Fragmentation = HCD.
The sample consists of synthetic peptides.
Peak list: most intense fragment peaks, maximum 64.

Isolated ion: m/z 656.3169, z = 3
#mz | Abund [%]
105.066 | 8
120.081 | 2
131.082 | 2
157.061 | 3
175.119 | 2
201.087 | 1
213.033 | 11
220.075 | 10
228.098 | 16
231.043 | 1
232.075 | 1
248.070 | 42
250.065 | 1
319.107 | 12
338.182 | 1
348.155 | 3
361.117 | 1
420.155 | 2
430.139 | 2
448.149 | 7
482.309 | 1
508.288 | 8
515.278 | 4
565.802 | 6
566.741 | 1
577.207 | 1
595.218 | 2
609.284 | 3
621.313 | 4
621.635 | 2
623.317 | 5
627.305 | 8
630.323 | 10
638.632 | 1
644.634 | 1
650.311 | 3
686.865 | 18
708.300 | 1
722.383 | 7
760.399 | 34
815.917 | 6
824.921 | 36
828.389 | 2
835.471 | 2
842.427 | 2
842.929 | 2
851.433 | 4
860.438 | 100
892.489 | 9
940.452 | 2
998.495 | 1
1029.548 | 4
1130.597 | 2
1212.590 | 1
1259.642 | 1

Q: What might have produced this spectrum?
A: SC[Carbamidomethyl]AEFIETHGIVDGIYR
Probability: 99%

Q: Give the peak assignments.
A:
175.119	y1
338.182	y2
508.288	y4
623.317	y5
722.383	y6
835.471	y7
892.489	y8
1029.548	y9
515.278	y9^2+
1130.597	y10
565.802	y10^2+
1259.642	y11
630.323	y11^2+
686.865	y12^2+
760.399	y13^2+
824.921	y14^2+
860.438	y15^2+
940.452	y16^2+
627.305	y16^3+
248.070	b2
319.107	b3
448.149	b4
595.218	b5
708.300	b6
566.741	b10^2+
621.313	y11-H2O^2+
815.917	y14-H2O^2+
851.433	y15-H2O^2+
430.139	b4-H2O
577.207	b5-H2O
220.075	a2
420.155	a4
650.311	parent-H2O^3+
201.087	AE internal
232.075	C[Carbamidomethyl]A internal
348.155	AEF internal
361.117	C[Carbamidomethyl]AE internal
120.081	Imm-F